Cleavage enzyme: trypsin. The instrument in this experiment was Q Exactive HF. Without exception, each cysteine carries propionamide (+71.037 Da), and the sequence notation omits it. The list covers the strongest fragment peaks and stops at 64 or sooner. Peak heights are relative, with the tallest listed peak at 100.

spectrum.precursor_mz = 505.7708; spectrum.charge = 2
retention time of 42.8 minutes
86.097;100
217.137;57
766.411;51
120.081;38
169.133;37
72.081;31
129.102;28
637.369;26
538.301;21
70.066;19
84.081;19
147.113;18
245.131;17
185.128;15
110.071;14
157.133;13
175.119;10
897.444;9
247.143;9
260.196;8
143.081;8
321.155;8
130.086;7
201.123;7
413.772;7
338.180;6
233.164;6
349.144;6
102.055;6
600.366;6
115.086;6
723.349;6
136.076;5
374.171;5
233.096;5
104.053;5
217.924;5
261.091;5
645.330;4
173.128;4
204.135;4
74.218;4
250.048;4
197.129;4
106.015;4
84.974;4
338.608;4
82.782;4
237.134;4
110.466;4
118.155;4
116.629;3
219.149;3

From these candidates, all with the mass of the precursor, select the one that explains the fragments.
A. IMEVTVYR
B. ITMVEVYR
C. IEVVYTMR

Option A: IMEVTVYR.

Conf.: confident
Peak annotations: 86.097 immonium L/I | 217.137 a2 | 766.411 y6 | 72.081 immonium V | 637.369 y5 | 538.301 y4 | 245.131 b2 | 175.119 y1 | 897.444 y7 | 321.155 y2-NH3 | 201.123 internal VT | 338.180 y2 | 102.055 immonium E | 136.076 immonium Y | 374.171 b3 | 233.096 internal ME-CO | 104.053 immonium M | 261.091 internal ME | 173.128 internal VT-CO